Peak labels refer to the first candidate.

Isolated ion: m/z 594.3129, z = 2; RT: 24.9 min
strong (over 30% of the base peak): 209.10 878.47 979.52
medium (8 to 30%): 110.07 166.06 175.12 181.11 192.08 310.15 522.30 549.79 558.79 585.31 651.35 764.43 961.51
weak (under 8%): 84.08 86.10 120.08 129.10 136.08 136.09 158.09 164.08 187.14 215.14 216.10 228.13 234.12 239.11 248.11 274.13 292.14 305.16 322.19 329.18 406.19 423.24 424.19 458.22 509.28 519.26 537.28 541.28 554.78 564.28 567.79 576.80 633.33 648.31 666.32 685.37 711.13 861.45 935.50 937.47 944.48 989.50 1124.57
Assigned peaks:
86.10 imm. L/I
110.07 imm. H
120.08 imm. F
158.09 y1-NH3
175.12 y1
181.11 a2
209.10 b2
216.10 internal TN
228.13 internal NL
239.11 internal HT
292.14 b3-H2O
305.16 y2-NH3
310.15 b3
322.19 y2
329.18 internal TNL
423.24 y3
424.19 b4
458.22 internal TNLE
509.28 a5
519.26 b5-H2O
522.30 y4
537.28 b5
549.79 y9-H2O++
558.79 y9++
585.31 parent-H2O++
633.33 y5-H2O
648.31 b6-H2O
651.35 y5
666.32 b6
764.43 y6
861.45 y7-NH3
878.47 y7
961.51 y8-H2O
979.52 y8
Top hit: AHTNLEVTFR
Confidence in the match: 99%
PTMs: none

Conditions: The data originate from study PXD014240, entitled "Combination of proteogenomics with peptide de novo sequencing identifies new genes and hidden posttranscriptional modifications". organism=Sordaria macrospora. Proteins were proteolysed with trypsin.